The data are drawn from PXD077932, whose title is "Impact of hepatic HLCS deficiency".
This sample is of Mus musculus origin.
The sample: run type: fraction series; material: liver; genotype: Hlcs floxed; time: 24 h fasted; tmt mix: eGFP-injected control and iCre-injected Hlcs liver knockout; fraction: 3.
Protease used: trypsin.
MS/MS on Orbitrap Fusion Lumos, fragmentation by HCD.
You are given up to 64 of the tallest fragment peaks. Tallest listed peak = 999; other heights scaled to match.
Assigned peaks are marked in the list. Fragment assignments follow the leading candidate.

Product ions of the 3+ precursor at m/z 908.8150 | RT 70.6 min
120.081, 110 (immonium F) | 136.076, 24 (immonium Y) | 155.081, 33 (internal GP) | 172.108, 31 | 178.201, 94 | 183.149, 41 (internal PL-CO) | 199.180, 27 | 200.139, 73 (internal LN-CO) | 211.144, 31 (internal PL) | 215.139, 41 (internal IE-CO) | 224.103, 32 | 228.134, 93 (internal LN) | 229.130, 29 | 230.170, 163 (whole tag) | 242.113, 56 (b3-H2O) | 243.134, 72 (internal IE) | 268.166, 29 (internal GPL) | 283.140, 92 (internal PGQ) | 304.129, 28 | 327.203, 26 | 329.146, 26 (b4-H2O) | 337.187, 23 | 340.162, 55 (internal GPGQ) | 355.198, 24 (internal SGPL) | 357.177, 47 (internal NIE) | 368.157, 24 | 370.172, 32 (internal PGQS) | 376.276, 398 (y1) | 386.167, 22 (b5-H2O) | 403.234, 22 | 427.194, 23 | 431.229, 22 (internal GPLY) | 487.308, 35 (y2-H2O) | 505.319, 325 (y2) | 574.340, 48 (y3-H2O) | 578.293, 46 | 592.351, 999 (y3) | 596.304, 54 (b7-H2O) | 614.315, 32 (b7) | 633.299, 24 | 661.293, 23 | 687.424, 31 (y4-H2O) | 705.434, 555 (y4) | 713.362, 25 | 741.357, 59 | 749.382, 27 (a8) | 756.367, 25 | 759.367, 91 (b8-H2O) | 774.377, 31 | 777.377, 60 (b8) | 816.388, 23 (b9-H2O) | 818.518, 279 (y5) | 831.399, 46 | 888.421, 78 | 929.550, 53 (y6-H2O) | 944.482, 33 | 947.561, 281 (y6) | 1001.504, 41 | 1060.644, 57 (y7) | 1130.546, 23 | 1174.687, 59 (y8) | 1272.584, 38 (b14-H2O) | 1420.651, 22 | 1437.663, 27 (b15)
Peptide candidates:
* GTTSGPLYGPGQSSFLNIELISEK[TMT6plex] [0.90]
Modified residues: a TMT 6/10/11-plex tag on K24
Elemental formula: C119[13C]4H195N28[15N]O40
Calculated monoisotopic mass: 2723.4221 Da
Intensity explained: 85%
Backbone bonds with an ion: 11 of 23
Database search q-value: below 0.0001
Protein: Dihydropyrimidine dehydrogenase [NADP(+)] (Dpyd, Q8CHR6)
Protein's organism: Mus musculus
Measured neutral mass: 2723.423 Da
Residues the ladder does not order: G1-L7, G9-F15